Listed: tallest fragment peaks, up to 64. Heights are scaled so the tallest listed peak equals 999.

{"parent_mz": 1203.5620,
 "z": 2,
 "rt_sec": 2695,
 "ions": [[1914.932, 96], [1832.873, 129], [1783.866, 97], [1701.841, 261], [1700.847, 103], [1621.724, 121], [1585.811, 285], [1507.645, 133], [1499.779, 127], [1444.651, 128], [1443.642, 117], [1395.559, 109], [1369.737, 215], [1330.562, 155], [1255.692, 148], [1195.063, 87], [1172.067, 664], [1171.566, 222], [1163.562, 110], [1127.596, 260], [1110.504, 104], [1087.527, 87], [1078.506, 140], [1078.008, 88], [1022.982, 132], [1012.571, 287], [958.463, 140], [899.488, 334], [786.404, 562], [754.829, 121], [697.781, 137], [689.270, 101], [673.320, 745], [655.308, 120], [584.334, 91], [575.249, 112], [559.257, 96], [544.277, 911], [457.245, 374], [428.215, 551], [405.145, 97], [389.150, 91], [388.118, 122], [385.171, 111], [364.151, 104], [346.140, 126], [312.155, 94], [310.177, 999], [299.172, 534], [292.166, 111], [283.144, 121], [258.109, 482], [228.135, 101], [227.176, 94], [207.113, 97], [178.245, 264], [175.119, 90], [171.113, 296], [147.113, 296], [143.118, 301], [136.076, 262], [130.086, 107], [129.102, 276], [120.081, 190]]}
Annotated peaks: 147.113 is y1 +K | 310.177 is y2 +Y | 457.245 is y3 +F | 544.277 is y4 +S | 673.320 is y5 +E | 786.404 is y6 +I | 899.488 is y7 +L | 1012.571 is y8 +L | 1127.596 is y9 +D | 1255.692 is y10 +K | 1369.737 is y11 +N | 1585.811 is y13 +SE | 1700.847 is y14 +D | 171.113 is b2 +AV | 299.172 is b3 +Q | 428.215 is b4 +E | 559.257 is b5 +M | 697.781 is b12^2 | 1507.645 is b13 +L | 129.102 is y1-18 | 130.086 is y1-17 | 292.166 is y2-18 | 655.308 is y5-18 | 1783.866 is y15-64 | 689.270 is b6-17 | 1330.562 is b12-64 | 1443.642 is b13-64 | 143.118 is a2 | 1171.566 is prec-64^2 | 227.176 is internal LL | 228.135 is internal VQ | 258.109 is internal QE | 346.140 is internal ESF-18 | 364.151 is internal ESF | 389.150 is internal QEM | 120.081 is imm. F | 136.076 is imm. Y | 1444.651 is b13-64 iso1
Best hit: AVQEMM[+15.9949]DSENKDLLIESFYK
P(correct): 65%
Close rivals: AVQEM[+15.9949]MDSENKDLLIESFYK - 30%
Observed mass: 2405.109 Da

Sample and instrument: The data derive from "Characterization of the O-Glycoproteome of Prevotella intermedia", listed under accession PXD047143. The sample comes from Prevotella intermedia ATCC 25611 = DSM 20706. Conditions of this sample: strain: ATCC 25611. Peptides were produced with trypsin as the protease. Fragmentation: HCD; instrument: Orbitrap Fusion Lumos.